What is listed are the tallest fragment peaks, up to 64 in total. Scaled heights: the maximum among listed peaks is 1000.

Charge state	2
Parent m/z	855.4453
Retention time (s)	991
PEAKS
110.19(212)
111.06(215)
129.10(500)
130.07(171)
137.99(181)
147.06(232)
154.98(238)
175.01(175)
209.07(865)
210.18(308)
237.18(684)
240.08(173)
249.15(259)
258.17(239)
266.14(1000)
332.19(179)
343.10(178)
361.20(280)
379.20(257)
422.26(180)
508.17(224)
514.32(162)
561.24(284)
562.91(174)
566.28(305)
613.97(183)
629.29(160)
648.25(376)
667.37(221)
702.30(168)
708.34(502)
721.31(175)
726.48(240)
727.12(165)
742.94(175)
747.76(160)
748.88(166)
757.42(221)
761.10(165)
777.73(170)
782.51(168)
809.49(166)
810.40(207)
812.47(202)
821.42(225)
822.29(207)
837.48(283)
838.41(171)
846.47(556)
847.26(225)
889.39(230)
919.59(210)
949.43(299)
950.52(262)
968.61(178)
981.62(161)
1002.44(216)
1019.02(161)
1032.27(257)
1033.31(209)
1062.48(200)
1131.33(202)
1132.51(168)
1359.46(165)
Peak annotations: 147.06: y1, 648.25: y6, 889.39: y8, 1002.44: y9, 566.28: y10(2+), 266.14: b2, 379.20: b3, 508.17: b4, 708.34: b6, 821.42: b7, 949.43: b8, 1062.48: b9, 782.51: b14(2+), 129.10: y1-H2O, 249.15: b2-NH3, 361.20: b3-H2O, 561.24: y5 or b5-H2O, 846.47: precursor-H2O(2+)
Proposed peptides:
- HQIEAELQISATNQK - 0.99
Mods: none
Theoretical neutral mass: 1708.8744 Da
Precursor error: +1.0 ppm
Share of listed intensity explained: 38%
Bond coverage: 9 of 14
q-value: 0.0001
From protein: RE23139p1 (CG32920, Q9VEC8)
Residues: 28-42
Measured neutral mass: 1708.876 Da
Order not shown by the fragments: H1-Q2, S10-Q14

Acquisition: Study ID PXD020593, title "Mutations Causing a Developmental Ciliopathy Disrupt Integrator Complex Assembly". Species listed for the study: Drosophila melanogaster and Homo sapiens. Sample details: strain: S2. The enzyme used for digestion was trypsin. The peptides were measured on Orbitrap Fusion. The fragment scans are low resolution (about ±0.5 m/z).